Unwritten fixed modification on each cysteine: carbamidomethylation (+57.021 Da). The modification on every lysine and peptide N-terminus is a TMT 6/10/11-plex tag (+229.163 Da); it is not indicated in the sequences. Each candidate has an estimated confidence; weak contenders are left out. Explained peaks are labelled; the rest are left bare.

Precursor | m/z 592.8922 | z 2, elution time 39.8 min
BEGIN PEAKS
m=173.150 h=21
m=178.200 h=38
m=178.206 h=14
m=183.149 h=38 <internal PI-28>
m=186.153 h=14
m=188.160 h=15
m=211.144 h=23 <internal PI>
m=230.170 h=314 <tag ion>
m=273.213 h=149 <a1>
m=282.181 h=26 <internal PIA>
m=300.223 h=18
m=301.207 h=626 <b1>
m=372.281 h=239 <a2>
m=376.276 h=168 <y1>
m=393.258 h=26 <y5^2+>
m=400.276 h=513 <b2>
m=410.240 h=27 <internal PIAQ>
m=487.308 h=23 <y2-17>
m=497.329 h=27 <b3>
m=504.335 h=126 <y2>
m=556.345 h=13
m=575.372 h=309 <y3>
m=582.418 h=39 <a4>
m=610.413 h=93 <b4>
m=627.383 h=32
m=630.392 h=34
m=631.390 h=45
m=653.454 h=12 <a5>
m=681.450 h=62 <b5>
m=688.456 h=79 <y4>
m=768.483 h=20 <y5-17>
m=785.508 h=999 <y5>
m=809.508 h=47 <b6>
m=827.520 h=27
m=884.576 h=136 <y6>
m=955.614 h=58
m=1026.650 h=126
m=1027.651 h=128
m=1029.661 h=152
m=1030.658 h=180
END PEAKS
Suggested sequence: AVPIAQK (very strong)
Mods: only the fixed ones; Formula: C49[13C]8H99N11[15N]2O13; Calculated monoisotopic mass: 1183.7694 Da; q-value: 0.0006; Measured neutral mass: 1183.770 Da; Cleavage: one end was not made by the enzyme

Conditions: Sample organism: Mus musculus. Conditions of this sample: run type: fraction series; material: liver; genotype: Hlcs floxed; time: 24 h fasted; tmt mix: eGFP-injected control and iCre-injected Hlcs liver knockout; fraction: 10. Proteins were proteolysed with trypsin. The mass spectrometer used was Orbitrap Fusion Lumos, with HCD as the fragmentation method.